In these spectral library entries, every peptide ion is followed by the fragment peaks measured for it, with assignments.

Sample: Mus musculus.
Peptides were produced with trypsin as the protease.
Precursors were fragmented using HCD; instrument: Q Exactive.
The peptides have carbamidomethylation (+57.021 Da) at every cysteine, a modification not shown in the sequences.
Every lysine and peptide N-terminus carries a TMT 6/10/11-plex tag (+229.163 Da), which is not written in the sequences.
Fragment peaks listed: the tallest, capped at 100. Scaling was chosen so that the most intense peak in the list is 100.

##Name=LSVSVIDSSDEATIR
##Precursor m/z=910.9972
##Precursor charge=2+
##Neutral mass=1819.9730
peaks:
• 102.055 (3) "immonium E"
• 110.072 (11)
• 112.087 (3) "immonium R-17"
• 116.071 (4)
• 120.081 (11)
• 136.076 (6)
• 156.113 (4)
• 157.109 (1) "y1-18"
• 158.093 (7) "y1-17"
• 159.113 (3) "SV-28 internal"
• 163.087 (4)
• 173.150 (2)
• 175.119 (33) "y1"
• 175.156 (3)
• 176.160 (4)
• 185.056 (1) "DS-18 internal"
• 186.153 (4)
• 187.108 (3) "SV internal"
• 187.145 (5) "TI-28 internal"
• 188.160 (10)
• 191.082 (3)
• 197.128 (1) "TI-18 internal"
• 201.124 (1) "ID-28 internal"
• 203.067 (2) "DS internal"
• 213.087 (6)
• 215.139 (4) "TI internal"
• 229.119 (3) "ID internal"
• 229.186 (3)
• 230.170 (100) "whole tag"
• 232.141 (3)
• 245.077 (2) "DE internal"
• 256.130 (1)
• 268.166 (2)
• 271.176 (6) "y2-17"
• 284.125 (3)
• 288.203 (4) "y2"
• 293.113 (1)
• 301.245 (1)
• 304.166 (2)
• 312.157 (1)
• 315.260 (24) "a1"
• 343.255 (37) "b1"
• 349.226 (2)
• 355.199 (1)
• 358.231 (1)
• 372.225 (2) "y3-17"
• 376.276 (10)
• 400.276 (2)
• 402.291 (7) "a2"
• 412.276 (6) "b2-18"
• 414.773 (2)
• 430.287 (39) "b2"
• 442.280 (1) "y4-18"
• 443.259 (2) "y4-17"
• 460.288 (21) "y4"
• 471.350 (1)
• 483.350 (1)
• 501.360 (11) "a3"
• 504.334 (4)
• 511.345 (6) "b3-18"
• 529.356 (17) "b3"
• 560.361 (1)
• 571.319 (5) "y5-18"
• 586.374 (1)
• 588.394 (1) "a4"
• 589.331 (38) "y5"
• 598.376 (10) "b4-18"
• 616.387 (28) "b4"
• 651.404 (6)
• 669.450 (1)
• 687.461 (4) "a5"
• 697.444 (7) "b5-18"
• 704.359 (1) "y6"
• 704.910 (1)
• 715.456 (14) "b5"
• 788.461 (1)
• 791.391 (2) "y7"
• 828.539 (10) "b6"
• 860.413 (4) "y8-18"
• 878.422 (30) "y8"
• 888.984 (2)
• 902.491 (4)
• 912.982 (1)
• 943.566 (16) "b7"
• 993.453 (5) "y9"
• 1030.603 (1) "b8"
• 1106.532 (2) "y10"
• 1107.539 (3)
• 1205.605 (1) "y11"
• 1232.657 (5) "b10"
• 1292.631 (6) "y12"
• 1293.635 (6) "y12 13C"
• 1361.704 (1) "b11"
• 1391.697 (3) "y13"
• 1461.723 (1)
• 1478.735 (6) "y14"
• 1479.733 (8) "y14 13C"
• 1646.834 (2)
• 1663.856 (4)
• 1664.855 (6)
Probability correct: 99%